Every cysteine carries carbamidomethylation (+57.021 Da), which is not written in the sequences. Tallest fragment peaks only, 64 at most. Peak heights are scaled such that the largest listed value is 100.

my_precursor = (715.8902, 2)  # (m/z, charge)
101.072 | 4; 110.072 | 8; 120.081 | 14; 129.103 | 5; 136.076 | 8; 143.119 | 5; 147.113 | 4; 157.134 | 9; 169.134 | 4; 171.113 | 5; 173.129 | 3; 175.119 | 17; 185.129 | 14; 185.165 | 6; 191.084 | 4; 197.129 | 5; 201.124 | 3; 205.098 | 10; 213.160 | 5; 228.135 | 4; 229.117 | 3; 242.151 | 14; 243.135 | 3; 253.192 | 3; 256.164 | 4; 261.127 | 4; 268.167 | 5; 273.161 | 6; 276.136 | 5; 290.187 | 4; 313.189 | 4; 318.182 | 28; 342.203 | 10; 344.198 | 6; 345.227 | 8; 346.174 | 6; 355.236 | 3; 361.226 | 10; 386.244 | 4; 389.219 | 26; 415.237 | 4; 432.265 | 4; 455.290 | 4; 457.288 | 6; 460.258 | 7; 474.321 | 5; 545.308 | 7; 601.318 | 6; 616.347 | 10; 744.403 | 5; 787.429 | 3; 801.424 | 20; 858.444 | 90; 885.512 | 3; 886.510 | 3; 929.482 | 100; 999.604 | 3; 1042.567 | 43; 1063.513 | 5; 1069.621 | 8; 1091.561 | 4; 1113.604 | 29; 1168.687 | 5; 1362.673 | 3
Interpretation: FGIALAGGQAAEAVR 0.99
Error: -1.3 ppm
Protein's organism: Streptomyces rimosus
Order taken from the database: F1-G2, A11-E12, A13-V14
Explained peaks: 101.07: imm(Q); 120.08: imm(F); 143.12: internal GI-CO; 157.13: internal IA-CO; 171.11: internal GI; 175.12: y1; 185.13: internal IA; 205.10: b2; 242.15: internal GIA; 256.16: internal ALA; 290.19: a3; 313.19: internal ALAG; 318.18: b3; 345.23: y3; 355.24: internal GIAL; 361.23: a4; 389.22: b4; 545.31: y5; 616.35: y6; 744.40: y7; 801.42: y8; 858.44: y9; 929.48: y10; 1042.57: y11; 1113.60: y12

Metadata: The sample was prepared from Streptomyces rimosus subsp. rimosus. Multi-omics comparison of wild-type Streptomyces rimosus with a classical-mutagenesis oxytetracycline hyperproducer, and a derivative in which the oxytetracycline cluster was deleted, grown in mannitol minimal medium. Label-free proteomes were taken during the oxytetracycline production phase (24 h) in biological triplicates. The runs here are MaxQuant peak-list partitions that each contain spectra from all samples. Recorded for this sample: material: cells. Digestion enzyme: trypsin. Instrument: Q Exactive HF. Processing: isotope clusters collapsed and converted to charge 1; other peaks left as measured.